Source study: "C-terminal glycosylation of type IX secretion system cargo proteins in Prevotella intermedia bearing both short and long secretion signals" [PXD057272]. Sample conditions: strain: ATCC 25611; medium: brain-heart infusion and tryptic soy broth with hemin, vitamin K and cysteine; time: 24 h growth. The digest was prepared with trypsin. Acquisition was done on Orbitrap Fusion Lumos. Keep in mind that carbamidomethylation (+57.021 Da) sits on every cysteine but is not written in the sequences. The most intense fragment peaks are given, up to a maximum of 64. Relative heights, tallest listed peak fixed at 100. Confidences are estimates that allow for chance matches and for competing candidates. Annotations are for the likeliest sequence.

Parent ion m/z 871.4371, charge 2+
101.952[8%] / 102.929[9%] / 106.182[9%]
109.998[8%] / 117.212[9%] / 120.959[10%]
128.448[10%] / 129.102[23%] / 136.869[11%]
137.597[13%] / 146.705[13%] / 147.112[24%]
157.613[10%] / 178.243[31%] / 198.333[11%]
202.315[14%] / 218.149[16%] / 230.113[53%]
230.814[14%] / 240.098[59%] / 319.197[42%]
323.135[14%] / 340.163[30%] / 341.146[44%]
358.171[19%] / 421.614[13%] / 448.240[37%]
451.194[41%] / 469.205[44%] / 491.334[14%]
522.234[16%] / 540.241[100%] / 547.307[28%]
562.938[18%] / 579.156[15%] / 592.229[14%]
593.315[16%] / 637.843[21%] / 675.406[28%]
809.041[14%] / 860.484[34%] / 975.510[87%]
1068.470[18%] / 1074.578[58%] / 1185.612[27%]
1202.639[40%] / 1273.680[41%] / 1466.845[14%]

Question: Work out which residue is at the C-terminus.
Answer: Residue: lysine (K).

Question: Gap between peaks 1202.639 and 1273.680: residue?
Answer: Observed 71.041, residue mass 71.037, matched to alanine (A).

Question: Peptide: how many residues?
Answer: Residue count: 16.

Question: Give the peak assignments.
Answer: y1 at 147.112 | y2 at 218.149 | y3 at 319.197 | y4 at 448.240 | y5 at 547.307 | y6 at 675.406 | y8 at 860.484 | y9 at 975.510 | y10 at 1074.578 | y11 at 1202.639 | y12 at 1273.680 | b2 at 240.098 | b3 at 341.146 | b4 at 469.205 | b5 at 540.241 | y1-H2O at 129.102 | y11-NH3 at 1185.612 | y11-NH3^2 at 593.315 | b3-H2O at 323.135 | b4-H2O at 451.194 | b5-H2O at 522.234 | int. QT at 230.113 | int. QTQ-H2O at 340.163 | int. QTQ at 358.171

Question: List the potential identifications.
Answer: [-17.0265]-QQTQAQVDNAKVETAK - very strong

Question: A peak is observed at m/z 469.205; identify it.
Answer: m/z 469.205 is due to b4, that is, the first 4 residues (QQTQ), charge 1+.

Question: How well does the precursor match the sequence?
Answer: The calculated m/z equals 871.4394; accordingly, the error equals -2.6 ppm.

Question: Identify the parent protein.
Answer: OmpA-like domain-containing protein (CTM50_02690, A0A2D3NAQ1), residues 80 to 95; number of other genes with the same peptide: 10.